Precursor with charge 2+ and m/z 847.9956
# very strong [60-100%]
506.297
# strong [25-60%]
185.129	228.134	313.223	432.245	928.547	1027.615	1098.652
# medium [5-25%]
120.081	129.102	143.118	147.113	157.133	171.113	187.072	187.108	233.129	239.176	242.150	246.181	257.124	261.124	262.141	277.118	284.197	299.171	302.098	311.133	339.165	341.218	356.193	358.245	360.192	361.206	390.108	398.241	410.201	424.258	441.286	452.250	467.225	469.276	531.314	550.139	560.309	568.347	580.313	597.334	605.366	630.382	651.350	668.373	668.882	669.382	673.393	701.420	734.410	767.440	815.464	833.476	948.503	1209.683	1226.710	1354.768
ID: LGGLQQAVLNAVVAVDK (prob. 99%)
Formula: C75H131N21O23
Monoisotopic mass: 1693.9727 Da
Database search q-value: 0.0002
From protein: Vinculin (PSYICH_LOCUS3225, A0A9P0G8R2)
Residues: 359-375
Residues whose order the peaks leave open: L1-G2
Marked peaks: 147.113 [y1], 262.141 [y2], 361.206 [y3], 432.245 [y4], 531.314 [y5], 630.382 [y6], 701.420 [y7], 815.464 [y8], 928.547 [y9], 1027.615 [y10], 1098.652 [y11], 1226.710 [y12], 1354.768 [y13], 171.113 [b2], 228.134 [b3], 341.218 [b4], 469.276 [b5], 597.334 [b6], 668.373 [b7], 767.440 [b8], 129.102 [y1-H2O], 1209.683 [y12-NH3], 668.882 [y13-H2O 2+], 452.250 [b5-NH3], 580.313 [b6-NH3], 651.350 [b7-NH3], 143.118 [a2], 313.223 [a4], 242.150 [internal LQ], 257.124 [internal QQ], 284.197 [internal AVL], 299.171 [internal GLQ], 356.193 [internal GGLQ], 398.241 [internal AVLN], 669.382 [y13-H2O 2+ isotope]

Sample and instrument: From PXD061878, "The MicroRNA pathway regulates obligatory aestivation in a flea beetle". The material is from Psylliodes chrysocephalus. Sample details: material: whole body, adult females (pool of 4). Proteolysis was carried out with trypsin. Data were collected with HCD fragmentation on Q Exactive.